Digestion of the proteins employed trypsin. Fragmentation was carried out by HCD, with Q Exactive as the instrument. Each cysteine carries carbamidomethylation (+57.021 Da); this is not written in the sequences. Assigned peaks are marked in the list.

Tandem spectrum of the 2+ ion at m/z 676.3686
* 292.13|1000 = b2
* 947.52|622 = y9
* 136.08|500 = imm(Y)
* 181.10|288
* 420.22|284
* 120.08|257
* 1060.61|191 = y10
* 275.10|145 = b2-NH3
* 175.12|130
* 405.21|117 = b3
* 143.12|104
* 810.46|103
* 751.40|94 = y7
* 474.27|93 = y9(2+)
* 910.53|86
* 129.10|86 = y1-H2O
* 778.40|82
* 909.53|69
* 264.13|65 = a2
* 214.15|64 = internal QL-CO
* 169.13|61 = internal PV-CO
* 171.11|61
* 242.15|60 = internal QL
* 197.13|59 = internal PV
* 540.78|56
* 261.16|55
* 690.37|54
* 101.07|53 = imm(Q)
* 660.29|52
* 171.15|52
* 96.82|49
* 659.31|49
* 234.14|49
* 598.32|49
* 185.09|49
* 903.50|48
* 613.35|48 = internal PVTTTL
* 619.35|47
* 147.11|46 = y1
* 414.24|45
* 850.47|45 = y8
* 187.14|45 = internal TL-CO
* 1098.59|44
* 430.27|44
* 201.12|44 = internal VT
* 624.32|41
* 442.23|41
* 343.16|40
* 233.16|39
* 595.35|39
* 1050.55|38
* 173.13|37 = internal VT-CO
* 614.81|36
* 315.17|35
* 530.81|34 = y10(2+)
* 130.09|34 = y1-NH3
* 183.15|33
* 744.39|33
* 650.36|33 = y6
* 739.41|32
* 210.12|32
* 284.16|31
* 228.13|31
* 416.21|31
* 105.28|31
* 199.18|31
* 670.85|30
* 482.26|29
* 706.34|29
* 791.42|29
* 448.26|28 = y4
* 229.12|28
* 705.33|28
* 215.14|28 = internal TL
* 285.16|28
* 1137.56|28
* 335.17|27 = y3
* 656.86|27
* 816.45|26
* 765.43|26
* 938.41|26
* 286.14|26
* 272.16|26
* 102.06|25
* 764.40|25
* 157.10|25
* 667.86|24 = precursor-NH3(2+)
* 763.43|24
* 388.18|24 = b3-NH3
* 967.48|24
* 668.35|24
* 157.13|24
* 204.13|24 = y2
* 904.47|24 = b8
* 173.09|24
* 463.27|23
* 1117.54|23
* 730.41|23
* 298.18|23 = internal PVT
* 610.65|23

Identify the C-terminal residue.
K = lysine.

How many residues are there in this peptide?
A total of 12 residues.

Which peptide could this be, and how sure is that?
1) YQLPVTTTLMGK: 99%

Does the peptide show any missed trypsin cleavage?
Count: 0.